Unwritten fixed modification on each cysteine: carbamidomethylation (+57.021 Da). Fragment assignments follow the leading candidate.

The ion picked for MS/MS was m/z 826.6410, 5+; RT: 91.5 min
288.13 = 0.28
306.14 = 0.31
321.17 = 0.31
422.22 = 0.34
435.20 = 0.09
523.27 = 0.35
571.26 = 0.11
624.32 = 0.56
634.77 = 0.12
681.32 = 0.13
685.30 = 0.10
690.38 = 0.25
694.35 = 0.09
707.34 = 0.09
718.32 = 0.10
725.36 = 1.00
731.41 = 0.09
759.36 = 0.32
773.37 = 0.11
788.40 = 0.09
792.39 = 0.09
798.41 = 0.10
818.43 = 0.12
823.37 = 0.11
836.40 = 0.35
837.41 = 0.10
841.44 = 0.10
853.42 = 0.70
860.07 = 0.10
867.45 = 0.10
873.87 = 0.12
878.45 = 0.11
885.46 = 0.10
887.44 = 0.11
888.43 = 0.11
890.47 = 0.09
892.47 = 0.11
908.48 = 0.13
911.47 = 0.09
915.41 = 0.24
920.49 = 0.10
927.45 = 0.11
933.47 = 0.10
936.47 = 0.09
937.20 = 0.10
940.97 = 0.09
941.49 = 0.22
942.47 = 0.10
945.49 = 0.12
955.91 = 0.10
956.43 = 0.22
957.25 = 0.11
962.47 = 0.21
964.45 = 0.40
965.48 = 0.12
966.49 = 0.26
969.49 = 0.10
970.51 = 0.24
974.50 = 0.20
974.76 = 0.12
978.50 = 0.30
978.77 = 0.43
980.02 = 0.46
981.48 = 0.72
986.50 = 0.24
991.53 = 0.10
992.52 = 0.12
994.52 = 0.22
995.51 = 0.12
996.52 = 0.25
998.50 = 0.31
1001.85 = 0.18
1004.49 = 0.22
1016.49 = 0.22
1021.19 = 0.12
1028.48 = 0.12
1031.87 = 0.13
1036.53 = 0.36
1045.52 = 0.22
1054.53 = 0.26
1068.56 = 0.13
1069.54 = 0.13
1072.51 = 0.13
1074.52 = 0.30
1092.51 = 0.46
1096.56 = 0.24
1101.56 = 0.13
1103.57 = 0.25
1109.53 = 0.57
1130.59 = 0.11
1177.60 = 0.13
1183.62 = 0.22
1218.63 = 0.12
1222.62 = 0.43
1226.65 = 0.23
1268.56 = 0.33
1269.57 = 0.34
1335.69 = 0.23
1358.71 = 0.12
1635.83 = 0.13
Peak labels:
m/z 321.17: y3 +SSK
m/z 422.22: y4 +T
m/z 523.27: y5 +T
m/z 624.32: y6 +T
m/z 725.36: y7 +T
m/z 853.42: y8 +Q
m/z 981.48: y9 +Q
m/z 1109.53: y10 +Q
m/z 1222.62: y11 +L
m/z 1335.69: y12 +L
m/z 1635.83: y14 +WN
m/z 818.43: y14++
m/z 1103.57: y19++
m/z 1031.87: y26+++
m/z 306.14: b3 +FAS
m/z 681.32: b6 +FID
m/z 908.48: b8 +KV
m/z 1036.53: b9 +Q
m/z 1183.62: b10 +F
m/z 841.44: b14++
m/z 1068.56: b18++
m/z 707.34: y7-H2O
m/z 836.40: y8-NH3
m/z 964.45: y9-NH3
m/z 1092.51: y10-NH3
m/z 1045.52: y18-NH3++
m/z 288.13: b3-H2O
m/z 435.20: b4-H2O
m/z 792.39: b7-NH3
m/z 890.47: b8-H2O
Interpretation: FASFIDKVQFLEQQNKVLETKWNLLQQQTTTTSSK
Estimated confidence: 99%
PTMs: none; Chemical formula: C186H294N48O58; Precursor error: +3.7 ppm; Bond coverage: 19 of 34; Order not fixed by the main ion series: F1-S3, F4-D6, K7-V8, L11-Q14, N15-K16, V17-L18, E19-K21, W22-N23, S33-K35

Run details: The sample originates from Homo sapiens. The sample: material: urine; method: MStern blot, Q Exactive, 75 min gradient, DDA. Peptides were generated by digestion with trypsin. Fragmentation | HCD.